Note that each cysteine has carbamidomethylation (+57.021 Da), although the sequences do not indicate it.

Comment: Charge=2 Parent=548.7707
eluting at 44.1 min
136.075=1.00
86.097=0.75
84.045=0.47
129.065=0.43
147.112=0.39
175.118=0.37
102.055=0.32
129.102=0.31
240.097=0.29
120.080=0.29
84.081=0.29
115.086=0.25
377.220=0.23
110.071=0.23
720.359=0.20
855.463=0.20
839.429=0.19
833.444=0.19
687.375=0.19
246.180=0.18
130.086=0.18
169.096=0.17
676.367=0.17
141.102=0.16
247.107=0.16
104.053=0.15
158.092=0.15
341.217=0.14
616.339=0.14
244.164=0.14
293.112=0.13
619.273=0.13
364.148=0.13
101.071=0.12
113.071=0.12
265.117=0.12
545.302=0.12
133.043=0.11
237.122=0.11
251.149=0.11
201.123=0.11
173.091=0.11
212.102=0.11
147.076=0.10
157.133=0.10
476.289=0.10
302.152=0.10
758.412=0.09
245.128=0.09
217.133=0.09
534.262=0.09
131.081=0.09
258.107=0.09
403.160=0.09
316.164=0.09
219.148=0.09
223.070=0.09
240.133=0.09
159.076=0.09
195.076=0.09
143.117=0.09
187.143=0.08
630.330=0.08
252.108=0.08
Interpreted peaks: 147.112 = y1 | 246.180 = y2 | 377.220 = y3 | 476.289 = y4 | 676.367 = y6 | 839.429 = y7 | 258.107 = b2 | 129.102 = y1-H2O | 130.086 = y1-NH3 | 240.097 = b2-H2O | 403.160 = b3-H2O | 102.055 = a1 | 302.152 = AVM internal | 364.148 = YEA internal | 84.045 = imm(E-H2O) | 84.081 = imm(K-NH3) | 101.071 = imm(Q) | 104.053 = imm(M) | 136.075 = imm(Y)
Interpretation: EQYEAVMVK
Confidence: 99%
Calculated mass: 1095.5270 Da
Precursor error: -0.2 ppm
Explained intensity: 41%
Cleavages seen: 6 of 8
Protein match: Keratin 99 (LOC115581206, A0A671TU92)
Location: 341-349
Neutral mass: 1095.527 Da
Stretches of unproven order: E1-Q2, E4-A5

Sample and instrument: organism=Sparus aurata. Sample conditions: material: skin mucus; treatment: hypoxia. Enzyme used for proteolysis: trypsin. The peptides were measured on Q Exactive.